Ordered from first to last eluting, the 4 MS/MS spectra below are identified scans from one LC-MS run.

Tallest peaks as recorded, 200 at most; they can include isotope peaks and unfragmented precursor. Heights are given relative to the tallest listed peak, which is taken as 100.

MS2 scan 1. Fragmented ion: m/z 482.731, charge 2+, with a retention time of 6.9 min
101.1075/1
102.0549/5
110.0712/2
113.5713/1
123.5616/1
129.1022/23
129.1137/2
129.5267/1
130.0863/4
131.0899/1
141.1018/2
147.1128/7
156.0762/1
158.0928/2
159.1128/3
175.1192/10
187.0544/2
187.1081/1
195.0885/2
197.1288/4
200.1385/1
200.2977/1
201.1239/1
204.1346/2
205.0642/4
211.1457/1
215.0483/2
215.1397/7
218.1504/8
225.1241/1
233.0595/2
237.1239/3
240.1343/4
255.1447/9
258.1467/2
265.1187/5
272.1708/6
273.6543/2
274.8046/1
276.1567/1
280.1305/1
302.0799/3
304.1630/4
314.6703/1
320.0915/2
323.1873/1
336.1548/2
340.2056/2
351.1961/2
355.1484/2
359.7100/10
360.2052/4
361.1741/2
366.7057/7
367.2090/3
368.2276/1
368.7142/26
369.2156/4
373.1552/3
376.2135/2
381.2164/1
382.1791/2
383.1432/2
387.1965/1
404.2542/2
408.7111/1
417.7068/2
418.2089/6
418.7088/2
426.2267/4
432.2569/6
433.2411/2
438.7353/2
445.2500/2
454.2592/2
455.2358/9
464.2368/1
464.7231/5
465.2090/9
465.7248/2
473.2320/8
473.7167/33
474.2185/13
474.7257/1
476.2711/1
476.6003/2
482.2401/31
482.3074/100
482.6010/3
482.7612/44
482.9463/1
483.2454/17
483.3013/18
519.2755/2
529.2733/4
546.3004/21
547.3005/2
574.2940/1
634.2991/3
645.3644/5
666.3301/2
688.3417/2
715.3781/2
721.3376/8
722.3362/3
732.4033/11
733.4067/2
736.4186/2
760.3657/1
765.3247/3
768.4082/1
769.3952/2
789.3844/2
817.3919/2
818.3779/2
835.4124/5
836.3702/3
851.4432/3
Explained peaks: 175.1192 y1 +R | 304.1630 y2 +E | 432.2569 y3 +K | 546.3004 y4 +N | 273.6543 y4 2+ | 645.3644 y5 +V | 323.1873 y5 2+ | 732.4033 y6 +S | 366.7057 y6 2+ | 835.4124 y7 +C | 418.2089 y7 2+ | 233.0595 b2 +EC | 320.0915 b3 +S | 158.0928 y1-NH3 | 529.2733 y4-NH3 | 314.6703 y5-NH3 2+ | 715.3781 y6-NH3 | 817.3919 y7-H2O | 818.3779 y7-NH3 | 215.0483 b2-H2O | 302.0799 b3-H2O | 102.0549 a1 | 205.0642 a2 | 101.1075 Imm-K | 129.1137 Imm-R | 367.2090 y6 2+ iso1 | 418.7088 y7 2+ iso1 | 547.3005 y4 iso1 | 733.4067 y6 iso1
Candidate peptides:
1. ECSVNKER (confidence 99%)
Mods: none

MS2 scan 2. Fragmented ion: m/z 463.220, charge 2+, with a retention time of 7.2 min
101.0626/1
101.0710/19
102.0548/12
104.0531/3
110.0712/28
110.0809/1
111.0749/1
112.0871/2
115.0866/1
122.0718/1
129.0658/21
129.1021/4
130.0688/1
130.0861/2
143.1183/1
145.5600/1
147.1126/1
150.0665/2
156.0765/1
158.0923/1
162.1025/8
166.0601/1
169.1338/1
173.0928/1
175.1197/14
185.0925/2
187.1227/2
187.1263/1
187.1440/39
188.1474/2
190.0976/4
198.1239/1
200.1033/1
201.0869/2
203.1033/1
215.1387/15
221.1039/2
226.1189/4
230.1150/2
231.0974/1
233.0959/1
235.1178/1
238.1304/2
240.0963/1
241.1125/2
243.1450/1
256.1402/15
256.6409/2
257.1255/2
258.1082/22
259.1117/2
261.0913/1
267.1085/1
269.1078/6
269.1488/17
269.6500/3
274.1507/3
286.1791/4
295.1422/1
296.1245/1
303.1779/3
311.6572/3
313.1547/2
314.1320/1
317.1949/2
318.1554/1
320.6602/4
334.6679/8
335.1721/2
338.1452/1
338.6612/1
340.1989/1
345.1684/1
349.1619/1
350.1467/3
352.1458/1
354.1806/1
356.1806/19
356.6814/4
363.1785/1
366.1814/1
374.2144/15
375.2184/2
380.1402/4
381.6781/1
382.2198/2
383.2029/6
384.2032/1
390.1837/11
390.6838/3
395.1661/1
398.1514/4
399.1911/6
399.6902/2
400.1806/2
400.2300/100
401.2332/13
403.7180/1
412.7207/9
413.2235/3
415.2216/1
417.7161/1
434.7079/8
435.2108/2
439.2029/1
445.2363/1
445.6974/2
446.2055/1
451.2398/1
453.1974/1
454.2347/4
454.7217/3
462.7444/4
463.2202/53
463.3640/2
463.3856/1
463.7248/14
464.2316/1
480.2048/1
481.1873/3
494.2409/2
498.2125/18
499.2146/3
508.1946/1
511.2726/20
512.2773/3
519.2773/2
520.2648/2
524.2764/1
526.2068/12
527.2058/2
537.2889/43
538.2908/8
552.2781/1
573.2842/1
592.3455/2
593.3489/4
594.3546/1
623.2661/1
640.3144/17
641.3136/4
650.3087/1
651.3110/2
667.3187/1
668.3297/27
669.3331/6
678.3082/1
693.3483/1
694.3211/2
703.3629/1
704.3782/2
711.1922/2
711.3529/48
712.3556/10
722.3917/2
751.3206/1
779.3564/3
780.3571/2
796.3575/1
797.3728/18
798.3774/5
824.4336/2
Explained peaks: 175.1197 y1 +R | 303.1779 y2 +Q | 400.2300 y3 +P | 537.2889 y4 +H | 269.1488 y4 2+ | 668.3297 y5 +M | 334.6679 y5 2+ | 797.3728 y6 +E | 399.1911 y6 2+ | 434.7079 y7 2+ +A | 129.0658 b2 +GA | 258.1082 b3 +E | 526.2068 b5 +MH | 623.2661 b6 +P | 751.3206 b7 +Q | 158.0923 y1-NH3 | 382.2198 y3-H2O | 383.2029 y3-NH3 | 519.2773 y4-H2O | 520.2648 y4-NH3 | 779.3564 y6-H2O | 390.1837 y6-H2O 2+ | 240.0963 b3-H2O | 508.1946 b5-H2O | 101.0710 a2 | 230.1150 a3 | 498.2125 a5 | 463.2202 parent 2+ | 173.0928 internal AE-CO | 198.1239 internal PQ-CO | 201.0869 internal AE | 226.1189 internal PQ | 233.0959 internal EM-CO | 235.1178 internal HP | 241.1125 internal MH-CO | 261.0913 internal EM | 269.1078 internal MH | 363.1785 internal HPQ | 380.1402 internal EMH-H2O | 398.1514 internal EMH | 102.0548 Imm-E | 104.0531 Imm-M | 110.0712 Imm-H | 112.0871 Imm-R-NH3 | 111.0749 Imm-H iso1 | 130.0688 b2 iso1 | 259.1117 b3 iso1 | 269.6500 y4 2+ iso1 | 335.1721 y5 2+ iso1 | 384.2032 y3-NH3 iso1 | 390.6838 y6-H2O 2+ iso1 | 399.6902 y6 2+ iso1 | 401.2332 y3 iso1 | 435.2108 y7 2+ iso1 | 463.7248 parent 2+ iso1 | 499.2146 a5 iso1 | 527.2058 b5 iso1 | 538.2908 y4 iso1 | 669.3331 y5 iso1 | 780.3571 y6-H2O iso1 | 798.3774 y6 iso1
Candidate peptides:
1. GAEMHPQR (confidence 99%)
Mods: none
Likely co-fragmented peptide: TLAEHGAAR [z=2] - 215.1387 b2 | 317.1949 y3 | 374.2144 y4 | 415.2216 b4 | 511.2726 y5 | 552.2781 b5 | 640.3144 y6 | 711.3529 y7 | 824.4336 y8

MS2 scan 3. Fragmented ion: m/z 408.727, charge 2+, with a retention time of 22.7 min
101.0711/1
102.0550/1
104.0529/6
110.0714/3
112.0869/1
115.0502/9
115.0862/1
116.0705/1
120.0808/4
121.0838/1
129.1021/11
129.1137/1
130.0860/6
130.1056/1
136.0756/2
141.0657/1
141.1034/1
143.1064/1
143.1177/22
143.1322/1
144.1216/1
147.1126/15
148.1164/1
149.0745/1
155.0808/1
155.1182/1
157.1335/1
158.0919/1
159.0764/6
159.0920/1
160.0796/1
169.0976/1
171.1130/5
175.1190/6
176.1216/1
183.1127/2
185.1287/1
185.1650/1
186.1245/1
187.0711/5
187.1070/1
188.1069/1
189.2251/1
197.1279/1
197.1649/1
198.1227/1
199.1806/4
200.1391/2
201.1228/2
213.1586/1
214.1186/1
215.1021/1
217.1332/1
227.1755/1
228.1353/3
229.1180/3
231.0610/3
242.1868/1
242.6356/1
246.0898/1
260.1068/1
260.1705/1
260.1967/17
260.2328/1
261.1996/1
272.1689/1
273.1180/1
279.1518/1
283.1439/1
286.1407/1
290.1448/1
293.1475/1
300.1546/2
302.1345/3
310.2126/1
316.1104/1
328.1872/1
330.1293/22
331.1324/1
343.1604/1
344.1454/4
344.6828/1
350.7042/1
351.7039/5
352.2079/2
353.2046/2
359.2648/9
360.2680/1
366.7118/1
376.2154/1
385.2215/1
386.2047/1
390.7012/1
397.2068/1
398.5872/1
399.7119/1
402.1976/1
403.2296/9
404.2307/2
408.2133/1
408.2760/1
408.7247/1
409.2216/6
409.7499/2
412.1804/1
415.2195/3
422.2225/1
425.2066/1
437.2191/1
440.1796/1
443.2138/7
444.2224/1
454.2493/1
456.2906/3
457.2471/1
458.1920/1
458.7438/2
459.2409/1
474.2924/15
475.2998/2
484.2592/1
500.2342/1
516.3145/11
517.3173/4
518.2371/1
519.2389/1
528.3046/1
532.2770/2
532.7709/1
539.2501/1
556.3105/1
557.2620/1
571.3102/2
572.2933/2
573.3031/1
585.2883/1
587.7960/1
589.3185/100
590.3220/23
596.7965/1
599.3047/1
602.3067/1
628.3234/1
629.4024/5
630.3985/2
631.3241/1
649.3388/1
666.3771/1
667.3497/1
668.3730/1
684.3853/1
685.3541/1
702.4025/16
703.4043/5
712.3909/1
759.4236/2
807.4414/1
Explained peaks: 147.1126 y1 +K | 260.1967 y2 +L | 359.2648 y3 +V | 474.2924 y4 +D | 589.3185 y5 +D | 702.4025 y6 +I | 351.7039 y6 2+ | 759.4236 y7 +G | 115.0502 b2 +GG | 228.1353 b3 +I | 343.1604 b4 +D | 458.1920 b5 +D | 129.1021 y1-H2O | 130.0860 y1-NH3 | 242.1868 y2-H2O | 571.3102 y5-H2O | 572.2933 y5-NH3 | 684.3853 y6-H2O | 440.1796 b5-H2O | 539.2501 b6-H2O | 200.1391 a3 | 408.7247 parent 2+ | 143.1177 internal GI-CO | 171.1130 internal GI | 185.1650 internal VL-CO | 187.1070 internal DV-CO | 201.1228 internal ID-CO | 213.1586 internal VL | 215.1021 internal DV | 229.1180 internal ID | 231.0610 internal DD | 286.1407 internal GID | 328.1872 internal DVL | 330.1293 internal DDV | 344.1454 internal IDD | 443.2138 internal IDDV | 130.1056 y1-H2O iso1 | 144.1216 internal GI-CO iso1 | 148.1164 y1 iso1 | 261.1996 y2 iso1 | 331.1324 internal DDV iso1 | 352.2079 y6 2+ iso1 | 360.2680 y3 iso1 | 475.2998 y4 iso1 | 590.3220 y5 iso1 | 703.4043 y6 iso1
Candidate peptides:
1. GGIDDVLK (confidence 99%)
Mods: none

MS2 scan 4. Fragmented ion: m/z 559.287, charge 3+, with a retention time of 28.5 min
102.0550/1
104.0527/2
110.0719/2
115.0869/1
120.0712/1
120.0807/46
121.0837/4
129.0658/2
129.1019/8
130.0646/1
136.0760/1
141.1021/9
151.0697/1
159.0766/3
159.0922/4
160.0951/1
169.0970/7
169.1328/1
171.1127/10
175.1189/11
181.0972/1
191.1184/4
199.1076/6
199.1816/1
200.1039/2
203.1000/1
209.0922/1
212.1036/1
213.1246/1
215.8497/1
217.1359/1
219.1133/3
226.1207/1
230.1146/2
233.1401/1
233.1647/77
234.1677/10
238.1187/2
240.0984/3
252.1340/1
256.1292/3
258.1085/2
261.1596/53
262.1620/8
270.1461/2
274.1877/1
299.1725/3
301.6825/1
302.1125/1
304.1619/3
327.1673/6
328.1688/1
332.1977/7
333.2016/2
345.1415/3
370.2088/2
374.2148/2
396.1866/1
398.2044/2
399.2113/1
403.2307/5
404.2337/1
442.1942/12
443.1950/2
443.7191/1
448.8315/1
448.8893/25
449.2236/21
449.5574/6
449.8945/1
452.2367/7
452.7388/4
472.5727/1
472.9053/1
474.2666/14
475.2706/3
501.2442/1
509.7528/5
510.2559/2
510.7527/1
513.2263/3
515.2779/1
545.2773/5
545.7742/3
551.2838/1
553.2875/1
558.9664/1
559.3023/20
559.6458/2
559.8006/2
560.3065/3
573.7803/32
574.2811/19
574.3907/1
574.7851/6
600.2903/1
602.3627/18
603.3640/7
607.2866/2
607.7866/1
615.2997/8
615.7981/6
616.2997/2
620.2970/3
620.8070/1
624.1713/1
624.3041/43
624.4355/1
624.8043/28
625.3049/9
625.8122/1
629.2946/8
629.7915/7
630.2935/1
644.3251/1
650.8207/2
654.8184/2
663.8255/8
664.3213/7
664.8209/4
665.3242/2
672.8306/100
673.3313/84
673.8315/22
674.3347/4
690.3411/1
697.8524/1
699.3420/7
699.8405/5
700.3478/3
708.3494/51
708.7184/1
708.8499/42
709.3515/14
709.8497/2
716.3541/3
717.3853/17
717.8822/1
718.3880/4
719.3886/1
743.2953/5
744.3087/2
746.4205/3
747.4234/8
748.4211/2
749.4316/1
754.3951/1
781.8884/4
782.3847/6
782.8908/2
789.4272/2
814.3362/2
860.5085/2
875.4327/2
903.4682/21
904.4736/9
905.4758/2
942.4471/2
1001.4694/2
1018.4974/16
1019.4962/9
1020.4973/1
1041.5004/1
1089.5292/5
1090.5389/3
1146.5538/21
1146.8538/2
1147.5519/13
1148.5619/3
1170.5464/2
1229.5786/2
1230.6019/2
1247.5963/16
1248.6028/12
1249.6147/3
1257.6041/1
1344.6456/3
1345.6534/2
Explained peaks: 175.1189 y1 +R | 304.1619 y2 +E | 403.2307 y3 +V | 474.2666 y4 +A | 602.3627 y5 +K | 301.6825 y5 2+ | 717.3853 y6 +D | 903.4682 y7 +W | 452.2367 y7 2+ | 1018.4974 y8 +D | 509.7528 y8 2+ | 1089.5292 y9 +A | 545.2773 y9 2+ | 1146.5538 y10 +G | 573.7803 y10 2+ | 1247.5963 y11 +T | 624.3041 y11 2+ | 1344.6456 y12 +P | 672.8306 y12 2+ | 448.8893 y12 3+ | 708.3494 y13 2+ +A | 781.8884 y14 2+ +F | 261.1596 b2 +LF | 332.1977 b3 +A | 443.7191 y7-NH3 2+ | 1001.4694 y8-NH3 | 501.2442 y8-NH3 2+ | 1229.5786 y11-H2O | 615.2997 y11-H2O 2+ | 663.8255 y12-H2O 2+ | 699.3420 y13-H2O 2+ | 233.1647 a2 | 553.2875 parent-H2O 3+ | 129.0658 internal GA | 141.1021 internal AP-CO | 159.0766 internal TG | 169.0970 internal AP | 171.1127 internal AV | 181.0972 internal PT-H2O | 191.1184 internal FA-CO | 199.1076 internal PT | 212.1036 internal TGA-H2O | 219.1133 internal FA | 230.1146 internal TGA | 238.1187 internal PTG-H2O | 252.1340 internal APT-H2O | 256.1292 internal PTG | 270.1461 internal APT | 302.1125 internal DW | 327.1673 internal APTG | 345.1415 internal TGAD | 442.1942 internal PTGAD | 102.0550 Imm-E | 120.0807 Imm-F | 159.0922 Imm-W | 121.0837 Imm-F iso1 | 160.0951 Imm-W iso1 | 234.1677 a2 iso1 | 262.1620 b2 iso1 | 328.1688 internal APTG iso1 | 333.2016 b3 iso1 | 404.2337 y3 iso1 | 443.1950 internal PTGAD iso1 | 449.2236 y12 3+ iso1 | 449.5574 y12 3+ iso2 | 449.8945 y12 3+ iso3 | 452.7388 y7 2+ iso1 | 475.2706 y4 iso1 | 510.2559 y8 2+ iso1 | 510.7527 y8 2+ iso2 | 545.7742 y9 2+ iso1 | 574.2811 y10 2+ iso1 | 574.7851 y10 2+ iso2 | 603.3640 y5 iso1 | 615.7981 y11-H2O 2+ iso1 | 616.2997 y11-H2O 2+ iso2 | 624.8043 y11 2+ iso1 | 625.3049 y11 2+ iso2 | 625.8122 y11 2+ iso3 | 664.3213 y12-H2O 2+ iso1 | 664.8209 y12-H2O 2+ iso2 | 665.3242 y12-H2O 2+ iso3 | 673.3313 y12 2+ iso1 | 673.8315 y12 2+ iso2 | 674.3347 y12 2+ iso3 | 699.8405 y13-H2O 2+ iso1 | 700.3478 y13-H2O 2+ iso2 | 708.8499 y13 2+ iso1 | 709.3515 y13 2+ iso2 | 709.8497 y13 2+ iso3 | 718.3880 y6 iso1 | 719.3886 y6 iso2 | 782.3847 y14 2+ iso1 | 782.8908 y14 2+ iso2 | 904.4736 y7 iso1 | 905.4758 y7 iso2 | 1019.4962 y8 iso1 | 1020.4973 y8 iso2 | 1090.5389 y9 iso1 | 1147.5519 y10 iso1 | 1148.5619 y10 iso2 | 1248.6028 y11 iso1 | 1249.6147 y11 iso2 | 1345.6534 y12 iso1
Candidate peptides:
1. LFAPTGADWDKAVER (confidence 99%)
Mods: none

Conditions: Origin (species): Akkermansia muciniphila ATCC BAA-835. Protein digestion was performed with trypsin. The instrument in this experiment was Orbitrap Exploris 480; ions were fragmented by HCD.